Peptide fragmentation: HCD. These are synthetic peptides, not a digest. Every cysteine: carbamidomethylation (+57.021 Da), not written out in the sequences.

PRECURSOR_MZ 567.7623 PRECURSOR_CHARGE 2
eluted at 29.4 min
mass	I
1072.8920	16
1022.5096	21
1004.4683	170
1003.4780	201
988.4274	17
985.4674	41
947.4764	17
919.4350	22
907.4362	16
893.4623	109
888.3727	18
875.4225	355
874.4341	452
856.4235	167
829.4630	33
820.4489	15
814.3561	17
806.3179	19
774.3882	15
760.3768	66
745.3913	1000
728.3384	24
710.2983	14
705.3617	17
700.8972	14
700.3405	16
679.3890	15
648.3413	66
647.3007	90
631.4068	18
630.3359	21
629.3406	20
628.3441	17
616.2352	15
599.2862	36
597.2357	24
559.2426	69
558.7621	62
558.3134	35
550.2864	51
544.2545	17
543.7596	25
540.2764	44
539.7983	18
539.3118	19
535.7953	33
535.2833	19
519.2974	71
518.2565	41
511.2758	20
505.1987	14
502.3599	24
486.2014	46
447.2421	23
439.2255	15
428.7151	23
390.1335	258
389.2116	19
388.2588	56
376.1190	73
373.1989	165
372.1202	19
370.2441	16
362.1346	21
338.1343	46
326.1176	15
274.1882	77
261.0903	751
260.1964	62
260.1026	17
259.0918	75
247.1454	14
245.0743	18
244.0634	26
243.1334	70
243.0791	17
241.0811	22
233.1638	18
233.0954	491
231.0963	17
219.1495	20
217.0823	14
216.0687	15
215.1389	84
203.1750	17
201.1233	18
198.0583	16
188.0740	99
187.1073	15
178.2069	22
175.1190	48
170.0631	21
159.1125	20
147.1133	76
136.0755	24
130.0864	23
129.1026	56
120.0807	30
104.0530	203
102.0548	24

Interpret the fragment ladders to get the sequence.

The neutral mass of the precursor (m/z 567.7623, 2+) is 1133.510 Da.

y series (read from the C-terminus; start 19.018, water plus a proton):
y1 147.1133: +128.0955 = K
y2 260.1964: +113.0831 = L/I
y3 388.2588: +128.0624 = Q
y4 519.2974: +131.0386 = M
y5 648.3413: +129.0439 = E
y6 745.3913: +97.0500 = P
y7 874.4341: +129.0428 = E
y8 1003.4780: +129.0439 = E
Taking the last y ion from MH+ leaves 131.04 = M

With a proton (1.007) as the starting point, the b ladder from the N-terminus reads:
b2 261.0903: +260.0830 = possibly E + M
b3 390.1335: +129.0432 = E
b5 616.2352: +226.1017 = possibly E + P

So the match is MEEPEMQLK, and its mass works out to 1133.510 Da. Telling L from I takes more than these masses.

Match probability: 99%
What each peak is: y1 = 147.1133, y2 = 260.1964, y3 = 388.2588, y4 = 519.2974, y5 = 648.3413, y6 = 745.3913, y6++ = 373.1989, y7 = 874.4341, y8 = 1003.4780, b2 = 261.0903, b3 = 390.1335, b5 = 616.2352, y1-H2O = 129.1026, y1-NH3 = 130.0864, y3-H2O = 370.2441, y5-H2O = 630.3359, y7-H2O = 856.4235, y7-H2O++ = 428.7151, y8-H2O = 985.4674, b2-H2O = 243.0791, b3-H2O = 372.1202, a2 = 233.0954, a3 = 362.1346, prec-H2O++ = 558.7621, int. EE-CO = 231.0963, int. EE-H2O = 241.0811, int. EE = 259.0918, int. PEMQ = 486.2014, int. PEMQL = 599.2862, immonium E = 102.0548, immonium M = 104.0530
Likely interfering peptide: MEDLEEDVR [z=2] - y1 = 175.1190, y2 = 274.1882, b3 = 376.1190, y3 = 389.2116, y4 = 518.2565, y5 = 647.3007